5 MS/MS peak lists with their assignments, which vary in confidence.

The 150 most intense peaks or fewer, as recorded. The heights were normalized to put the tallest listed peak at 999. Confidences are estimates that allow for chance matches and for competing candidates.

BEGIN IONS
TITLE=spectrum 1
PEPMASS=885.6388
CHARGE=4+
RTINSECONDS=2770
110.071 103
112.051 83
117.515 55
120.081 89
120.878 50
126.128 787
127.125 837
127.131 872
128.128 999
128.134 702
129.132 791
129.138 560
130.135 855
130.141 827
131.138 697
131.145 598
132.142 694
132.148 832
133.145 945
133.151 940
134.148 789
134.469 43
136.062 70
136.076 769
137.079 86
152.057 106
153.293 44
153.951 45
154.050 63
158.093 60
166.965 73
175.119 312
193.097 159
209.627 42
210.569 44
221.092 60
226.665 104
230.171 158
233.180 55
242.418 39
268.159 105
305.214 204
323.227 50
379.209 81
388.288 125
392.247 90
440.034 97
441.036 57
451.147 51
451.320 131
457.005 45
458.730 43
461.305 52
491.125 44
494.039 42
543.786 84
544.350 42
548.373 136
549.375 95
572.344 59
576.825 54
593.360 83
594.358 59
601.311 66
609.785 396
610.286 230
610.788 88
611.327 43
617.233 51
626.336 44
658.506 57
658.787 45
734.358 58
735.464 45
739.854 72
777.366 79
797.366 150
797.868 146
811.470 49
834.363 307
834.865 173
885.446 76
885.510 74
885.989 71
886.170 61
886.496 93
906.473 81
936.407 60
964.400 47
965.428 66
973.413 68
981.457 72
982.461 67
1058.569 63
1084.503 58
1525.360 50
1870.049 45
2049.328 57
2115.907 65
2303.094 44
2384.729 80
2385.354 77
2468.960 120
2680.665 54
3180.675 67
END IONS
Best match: (+304.21)-RGAYGGGYGGYDDYN(+0.98)GYNDGYGFGSDRFGR isolated at M+1 (90%)
Formula: C150[13C]7H209N41[15N]2O52; Stretches of unproven order: R1-Y8, G9-D12, Y14-N15, G16-D19, G20-D26, F28-G29
Labelled peaks: y1 at 175.119, y3 at 379.209, y4²⁺ at 268.159, y11²⁺ at 609.785, y15²⁺ at 834.363, y17²⁺ at 973.413, b8²⁺ at 543.786, b12²⁺ at 739.854, b13²⁺ at 797.366, b15²⁺ at 936.407, y1-NH3 at 158.093, y7-NH3 at 777.366, y9-NH3 at 981.457, y12-NH3²⁺ at 658.787, y17-H2O²⁺ at 964.400, b3-NH3 at 572.344, b7-NH3 at 906.473, int YG-CO at 193.097, int YG at 221.092, int GYDD at 451.147, immonium F at 120.081, immonium Y at 136.076, whole tag at 305.214, reporter at 126.128, reporter at 127.125, reporter at 127.131, reporter at 128.128, reporter at 128.134, reporter at 129.132, reporter at 129.138, reporter at 130.135, reporter at 130.141, reporter at 131.138, reporter at 131.145, reporter at 132.142, reporter at 132.148, reporter at 133.145, reporter at 133.151, reporter at 134.148, immonium Y iso1 at 137.079, y11²⁺ iso1 at 610.286, y11²⁺ iso2 at 610.788, b13²⁺ iso1 at 797.868, y15²⁺ iso1 at 834.865, y9-NH3 iso1 at 982.461

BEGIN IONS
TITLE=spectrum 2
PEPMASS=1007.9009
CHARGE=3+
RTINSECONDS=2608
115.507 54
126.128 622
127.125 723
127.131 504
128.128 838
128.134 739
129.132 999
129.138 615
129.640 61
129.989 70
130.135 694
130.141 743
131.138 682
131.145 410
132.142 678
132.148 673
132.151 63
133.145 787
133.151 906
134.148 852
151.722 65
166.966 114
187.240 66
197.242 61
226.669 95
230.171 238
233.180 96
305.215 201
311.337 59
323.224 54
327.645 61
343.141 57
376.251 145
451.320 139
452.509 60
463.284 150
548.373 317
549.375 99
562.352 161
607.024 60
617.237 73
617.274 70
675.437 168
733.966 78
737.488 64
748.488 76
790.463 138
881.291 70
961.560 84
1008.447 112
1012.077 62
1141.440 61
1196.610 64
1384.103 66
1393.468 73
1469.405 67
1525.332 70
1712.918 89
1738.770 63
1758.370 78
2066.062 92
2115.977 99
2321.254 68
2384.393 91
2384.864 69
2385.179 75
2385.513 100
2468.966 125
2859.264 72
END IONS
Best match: (+304.21)-ASVLDTSMSAGSGSPSK(+304.21)TVTPK(+304.21) isolated at M+1 (90%)
Formula: C111[13C]21H225N27[15N]6O43S; Stretches of unproven order: T6-S9, A10-T18, V19-T20
Labelled peaks: y1 at 451.320, y2 at 548.373, y4 at 748.488, b1 at 376.251, b2 at 463.284, b3 at 562.352, b4 at 675.437, b5 at 790.463, b9 at 1196.610, whole tag at 305.215, reporter at 126.128, reporter at 127.125, reporter at 127.131, reporter at 128.128, reporter at 128.134, reporter at 129.132, reporter at 129.138, reporter at 130.135, reporter at 130.141, reporter at 131.138, reporter at 131.145, reporter at 132.142, reporter at 132.148, reporter at 132.151, reporter at 133.145, reporter at 133.151, reporter at 134.148, y2 iso1 at 549.375

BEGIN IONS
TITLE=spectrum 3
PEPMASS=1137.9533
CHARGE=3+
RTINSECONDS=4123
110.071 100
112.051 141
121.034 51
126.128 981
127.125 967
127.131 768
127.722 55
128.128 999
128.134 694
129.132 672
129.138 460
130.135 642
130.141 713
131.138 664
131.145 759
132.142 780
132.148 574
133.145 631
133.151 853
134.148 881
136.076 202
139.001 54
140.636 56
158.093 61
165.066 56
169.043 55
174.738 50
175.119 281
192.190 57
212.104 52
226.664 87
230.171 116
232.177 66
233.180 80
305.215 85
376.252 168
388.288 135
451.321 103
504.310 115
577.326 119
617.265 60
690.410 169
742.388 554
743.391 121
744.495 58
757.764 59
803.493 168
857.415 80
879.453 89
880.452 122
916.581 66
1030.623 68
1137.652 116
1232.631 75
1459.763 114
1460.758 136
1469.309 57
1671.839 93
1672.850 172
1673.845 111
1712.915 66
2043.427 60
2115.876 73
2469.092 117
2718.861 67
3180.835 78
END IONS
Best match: (+304.21)-ASNLLLNYK(+304.21)NPDQVYLVDYGLAYR isolated at M+1 (65%); alternatively (+304.21)-ASNLLLNYK(+304.21)N(+0.98)PDQVYLVDYGLAYR (30%)
The extra dalton could be deamidation or an isotope peak.
Labelled peaks for the first candidate: y1 at 175.119, y6 at 742.388, y7 at 857.415, y10 at 1232.631, y12 at 1459.763, y14 at 1671.839, b1 at 376.252, b3 at 577.326, b4 at 690.410, b5 at 803.493, b6 at 916.581, b7 at 1030.623, y1-NH3 at 158.093, int NP at 212.104, immonium Y at 136.076, whole tag at 305.215, reporter at 126.128, reporter at 127.125, reporter at 127.131, reporter at 128.128, reporter at 128.134, reporter at 129.132, reporter at 129.138, reporter at 130.135, reporter at 130.141, reporter at 131.138, reporter at 131.145, reporter at 132.142, reporter at 132.148, reporter at 133.145, reporter at 133.151, reporter at 134.148, y6 iso1 at 743.391, y12 iso1 at 1460.758, y14 iso1 at 1672.850, y14 iso2 at 1673.845

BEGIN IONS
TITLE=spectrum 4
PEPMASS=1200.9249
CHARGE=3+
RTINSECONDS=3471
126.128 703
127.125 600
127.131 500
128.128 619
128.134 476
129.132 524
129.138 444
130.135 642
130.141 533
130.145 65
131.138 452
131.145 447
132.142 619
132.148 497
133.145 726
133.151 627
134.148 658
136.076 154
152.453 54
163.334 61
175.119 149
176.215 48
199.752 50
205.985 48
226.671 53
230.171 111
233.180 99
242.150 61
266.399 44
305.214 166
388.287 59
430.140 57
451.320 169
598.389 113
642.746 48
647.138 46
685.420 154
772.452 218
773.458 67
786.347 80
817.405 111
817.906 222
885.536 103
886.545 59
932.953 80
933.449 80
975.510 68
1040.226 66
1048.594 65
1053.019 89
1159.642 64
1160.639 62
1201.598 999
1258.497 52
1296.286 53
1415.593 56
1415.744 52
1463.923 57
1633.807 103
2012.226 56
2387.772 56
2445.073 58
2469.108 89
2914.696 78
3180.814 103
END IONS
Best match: (+304.21)-LLDRNQDETEDTELQGM(+15.99)NEYLSSFK(+304.21) isolated at M+1 (80%); alternatively (+304.21)-LLDRNQDETEDTELQGM(+15.99)N(+0.98)EYLSSFK(+304.21) (10%)
The extra dalton could be deamidation or an isotope peak.
Labelled peaks for the first candidate: y1 at 451.320, y2 at 598.389, y3 at 685.420, y4 at 772.452, y5 at 885.536, y6 at 1048.594, b7 at 1159.642, b11 at 1633.807, b11²⁺ at 817.405, b15²⁺ at 1053.019, immonium Y at 136.076, whole tag at 305.214, reporter at 126.128, reporter at 127.125, reporter at 127.131, reporter at 128.128, reporter at 128.134, reporter at 129.132, reporter at 129.138, reporter at 130.135, reporter at 130.141, reporter at 130.145, reporter at 131.138, reporter at 131.145, reporter at 132.142, reporter at 132.148, reporter at 133.145, reporter at 133.151, reporter at 134.148, y4 iso1 at 773.458, b11²⁺ iso1 at 817.906, y5 iso1 at 886.545, b7 iso1 at 1160.639

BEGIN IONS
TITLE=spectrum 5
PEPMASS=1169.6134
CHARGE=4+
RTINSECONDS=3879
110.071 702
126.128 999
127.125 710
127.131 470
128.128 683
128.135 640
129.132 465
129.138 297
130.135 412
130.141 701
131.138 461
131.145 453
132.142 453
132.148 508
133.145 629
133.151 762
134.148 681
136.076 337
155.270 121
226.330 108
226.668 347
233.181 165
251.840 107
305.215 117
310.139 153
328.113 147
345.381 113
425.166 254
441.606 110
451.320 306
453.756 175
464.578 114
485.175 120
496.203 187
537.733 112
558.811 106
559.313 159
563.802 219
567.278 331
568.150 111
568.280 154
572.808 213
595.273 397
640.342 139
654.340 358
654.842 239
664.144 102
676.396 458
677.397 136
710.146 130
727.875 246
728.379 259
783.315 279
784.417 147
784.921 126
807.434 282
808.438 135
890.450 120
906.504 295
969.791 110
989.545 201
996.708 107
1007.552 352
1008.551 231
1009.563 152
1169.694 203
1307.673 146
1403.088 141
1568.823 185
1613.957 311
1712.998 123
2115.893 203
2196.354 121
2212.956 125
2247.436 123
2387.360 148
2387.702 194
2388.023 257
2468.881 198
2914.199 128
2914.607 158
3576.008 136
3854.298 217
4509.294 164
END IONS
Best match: (+304.21)-GTNVMVTHYFLPPDDAVPSDDDLGTVPDYNQLK(+304.21)K(+304.21) isolated at M+1 (90%)
Formula: C191[13C]21H328N44[15N]6O65S; Stretches of unproven order: G1-V4, P12-V26, P27-Q31, L32-K33
Labelled peaks: y1 at 451.320, y3 at 996.708, y8 at 1613.957, b4 at 676.396, b5 at 807.434, b6 at 906.504, b7 at 1007.552, b8²⁺ at 572.808, b9 at 1307.673, b9²⁺ at 654.340, b10²⁺ at 727.875, b11²⁺ at 784.417, b3-H2O at 559.313, b7-H2O at 989.545, b8-H2O²⁺ at 563.802, int PPD at 310.139, int PDD at 328.113, int PPDD at 425.166, int PPDDA at 496.203, int PPDDAV at 595.273, immonium H at 110.071, immonium Y at 136.076, whole tag at 305.215, reporter at 126.128, reporter at 127.125, reporter at 127.131, reporter at 128.128, reporter at 128.135, reporter at 129.132, reporter at 129.138, reporter at 130.135, reporter at 130.141, reporter at 131.138, reporter at 131.145, reporter at 132.142, reporter at 132.148, reporter at 133.145, reporter at 133.151, reporter at 134.148, b9²⁺ iso1 at 654.842, b4 iso1 at 677.397, b10²⁺ iso1 at 728.379, b11²⁺ iso1 at 784.921, b5 iso1 at 808.438, b7 iso1 at 1008.551, b7 iso2 at 1009.563

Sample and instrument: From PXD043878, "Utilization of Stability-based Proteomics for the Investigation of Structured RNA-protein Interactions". Species of origin: Homo sapiens. Sample details: strain: LNCaP; material: nuclear lysate. Digested with trypsin. Instrument = Orbitrap Exploris 480; fragmentation = HCD.